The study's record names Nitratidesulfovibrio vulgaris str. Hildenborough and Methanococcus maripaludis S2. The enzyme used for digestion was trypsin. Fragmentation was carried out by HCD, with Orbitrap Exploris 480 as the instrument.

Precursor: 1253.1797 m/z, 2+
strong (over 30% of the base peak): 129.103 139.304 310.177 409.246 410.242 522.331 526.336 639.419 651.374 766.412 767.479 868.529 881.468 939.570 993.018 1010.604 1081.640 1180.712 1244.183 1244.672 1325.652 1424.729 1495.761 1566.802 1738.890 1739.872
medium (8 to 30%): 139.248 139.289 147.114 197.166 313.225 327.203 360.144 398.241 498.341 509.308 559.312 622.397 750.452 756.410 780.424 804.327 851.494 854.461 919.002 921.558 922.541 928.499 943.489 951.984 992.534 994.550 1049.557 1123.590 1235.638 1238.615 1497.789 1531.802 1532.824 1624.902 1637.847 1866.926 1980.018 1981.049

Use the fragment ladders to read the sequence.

The 2+ precursor at m/z 1253.1797 corresponds to a neutral mass of 2504.345 Da.

Here is the y series, read from the C-terminus and starting from water plus a proton (19.018):
y1 147.114: +128.096 = K
y2 310.177: +163.063 = Y
y3 409.246: +99.069 = V
y4 522.331: +113.085 = L/I
y5 651.374: +129.043 = E
y6 780.424: +129.050 = E
y7 881.468: +101.044 = T
y8 994.550: +113.082 = L/I
y9 1123.590: +129.040 = E
y10 1238.615: +115.025 = D
y11 1325.652: +87.037 = S
y12 1424.729: +99.077 = V
y13 1495.761: +71.032 = A
y14 1566.802: +71.041 = A
y15 1637.847: +71.045 = A
y16 1738.890: +101.043 = T
y18 1980.018: +241.128 = a gap (could be L/I + Q, in either order)
Last y -> MH+ (whole peptide): 525.33 = an open gap

b ions, from the N-terminus, starting at a proton (1.007):
b 313.225: +312.218 = a gap consistent with R + R
b 526.336: +213.111 = a gap (could be G + R, or N + V, in either order)
b 639.419: +113.083 = L/I
b 767.479: +128.060 = Q
b 868.529: +101.050 = T
b 939.570: +71.041 = A
b 1010.604: +71.034 = A
b 1081.640: +71.036 = A
b 1180.712: +99.072 = V
b 1624.902: +444.190 = an open gap

Together the steps give {312.218}{213.111}LQTAAAVSDELTEELVYK, with each open stretch written as its mass. Leu and Ile weigh the same, so both are written L.

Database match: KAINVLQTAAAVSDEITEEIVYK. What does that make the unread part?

312.218 = KAI (calculated 312.216)
213.111 = NV (calculated 213.111)
The peptide's calculated mass is 2504.337 Da.

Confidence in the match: 0.99
Peaks accounted for:
639.419: b6
1325.652: y11
1244.672: precursor-NH3++
526.336: b5
1180.712: b12
1010.604: b10
939.570: b9
1081.640: b11
310.177: y2
767.479: b7
1495.761: y13
409.246: y3
868.529: b8
1566.802: y14
1424.729: y12
410.242: b4-NH3
881.468: y7
129.103: y1-H2O
1244.183: precursor-H2O++
1738.890: y16
651.374: y5
522.331: y4
1637.847: y15
992.534: b19++
509.308: b5-NH3
1866.926: y17
1123.590: y9
313.225: b3
498.341: a5
750.452: b7-NH3
756.410: b15++
921.558: b9-H2O
327.203: INV internal
1980.018: y18
360.144: TEE internal
147.114: y1
919.002: b18-H2O++
780.424: y6
622.397: b6-NH3
1624.902: b16
1238.615: y10
994.550: y8
854.461: b17-H2O++
398.241: AINV internal
851.494: b8-NH3
922.541: b9-NH3